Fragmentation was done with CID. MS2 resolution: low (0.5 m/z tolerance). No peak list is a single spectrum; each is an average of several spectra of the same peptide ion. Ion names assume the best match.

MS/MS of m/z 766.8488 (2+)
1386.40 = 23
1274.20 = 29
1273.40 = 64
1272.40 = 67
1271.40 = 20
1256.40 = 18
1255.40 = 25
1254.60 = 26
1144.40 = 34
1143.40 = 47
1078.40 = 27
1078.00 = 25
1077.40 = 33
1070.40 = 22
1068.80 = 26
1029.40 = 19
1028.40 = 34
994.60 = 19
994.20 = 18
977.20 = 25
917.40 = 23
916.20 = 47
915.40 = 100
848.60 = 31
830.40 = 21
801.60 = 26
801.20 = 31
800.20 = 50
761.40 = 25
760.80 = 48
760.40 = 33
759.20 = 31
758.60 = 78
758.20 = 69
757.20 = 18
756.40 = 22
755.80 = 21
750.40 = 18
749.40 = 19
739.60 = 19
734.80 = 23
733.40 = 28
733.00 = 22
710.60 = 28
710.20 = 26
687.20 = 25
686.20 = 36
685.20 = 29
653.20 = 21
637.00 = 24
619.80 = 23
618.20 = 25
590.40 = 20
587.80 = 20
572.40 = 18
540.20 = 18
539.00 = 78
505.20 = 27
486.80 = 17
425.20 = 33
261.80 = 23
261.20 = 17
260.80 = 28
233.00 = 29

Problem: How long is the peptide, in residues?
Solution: Peptide length = 12 residues.

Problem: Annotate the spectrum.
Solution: 425.20 (y3 +YDK) | 539.00 (y4 +N) | 686.20 (y5 +F) | 800.20 (y6 +N) | 915.40 (y7 +D) | 1028.40 (y8 +L) | 1143.40 (y9 +D) | 572.40 (y9^2) | 1272.40 (y10 +E) | 637.00 (y10^2) | 710.20 (y11^2 +F) | 261.20 (b2 +IF) | 505.20 (b4 +ED) | 618.20 (b5 +L) | 733.40 (b6 +D) | 994.20 (b8 +NF) | 1271.40 (b10 +NY) | 1386.40 (b11 +D) | 830.40 (b7-NH3) | 977.20 (b8-NH3) | 233.00 (a2) | 758.20 (parent-H2O^2) | 758.60 (parent-NH3^2) | 801.20 (y6+i) | 1029.40 (y8+i) | 1144.40 (y9+i) | 1273.40 (y10+i)

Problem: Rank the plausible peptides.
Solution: IFEDLDNFNYDK
Confidence in the match: near certain
Other candidates: none found

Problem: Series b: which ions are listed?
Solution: b2, b4, b5, b6, b8, b10 and b11.

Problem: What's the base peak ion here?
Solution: m/z 915.40 represents y7, namely the last 7 residues (DNFNYDK), charge 1+.